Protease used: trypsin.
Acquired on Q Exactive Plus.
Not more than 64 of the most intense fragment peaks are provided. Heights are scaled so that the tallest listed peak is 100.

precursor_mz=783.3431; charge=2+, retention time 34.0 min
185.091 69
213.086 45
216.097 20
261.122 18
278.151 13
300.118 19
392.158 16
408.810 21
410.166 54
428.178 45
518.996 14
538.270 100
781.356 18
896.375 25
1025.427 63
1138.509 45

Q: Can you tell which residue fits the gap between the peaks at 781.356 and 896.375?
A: Between the peaks lies a gap of 115.019, matching aspartate (D), for which the residue mass is 115.027.

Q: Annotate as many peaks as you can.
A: y4 (538.270); a2 (185.091); y8 (1025.427); b4-H2O (410.166); b2 (213.086); y9 (1138.509); b4 (428.178); y7 (896.375); int. SQ (216.097); b3 (300.118); y6 (781.356); int. PY (261.122); y2 (278.151)

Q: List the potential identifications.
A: DPSQIEDNEPYMK
Confidence: 99%
Alternative assignments: nothing close